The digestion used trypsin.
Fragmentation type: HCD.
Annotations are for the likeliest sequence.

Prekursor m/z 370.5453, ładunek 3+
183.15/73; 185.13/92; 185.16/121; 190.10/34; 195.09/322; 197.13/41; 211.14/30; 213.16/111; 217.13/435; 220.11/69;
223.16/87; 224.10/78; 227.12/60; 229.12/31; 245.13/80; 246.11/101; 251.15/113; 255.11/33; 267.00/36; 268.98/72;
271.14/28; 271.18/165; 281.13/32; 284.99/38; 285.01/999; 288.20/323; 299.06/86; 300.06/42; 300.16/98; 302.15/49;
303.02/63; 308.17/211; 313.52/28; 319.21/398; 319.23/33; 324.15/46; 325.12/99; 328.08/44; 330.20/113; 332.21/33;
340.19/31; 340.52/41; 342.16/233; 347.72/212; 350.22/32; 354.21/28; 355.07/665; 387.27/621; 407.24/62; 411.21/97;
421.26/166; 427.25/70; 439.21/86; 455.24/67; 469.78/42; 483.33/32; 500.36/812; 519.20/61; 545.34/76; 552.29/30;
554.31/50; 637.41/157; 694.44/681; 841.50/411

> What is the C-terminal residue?
R, that is, arginine.

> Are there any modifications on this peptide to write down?
None to report.

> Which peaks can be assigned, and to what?
288.20: y2 +LR
387.27: y3 +V
500.36: y4 +L
637.41: y5 +H
319.21: y5²⁺
694.44: y6 +G
347.72: y6²⁺
841.50: y7 +F
421.26: y7²⁺
469.78: y8²⁺ +P
313.52: y8³⁺
271.18: y2-NH3
483.33: y4-NH3
185.16: int LV-CO
195.09: int GH
213.16: int LV
217.13: int PF-CO
223.16: int HL-CO
245.13: int PF
251.15: int HL
302.15: int PFG
308.17: int GHL
342.16: int FGH
350.22: int HLV
407.24: int GHLV
439.21: int PFGH
455.24: int FGHL
552.29: int PFGHL

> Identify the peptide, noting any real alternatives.
GNPFGHLVLR
Match confidence: 99%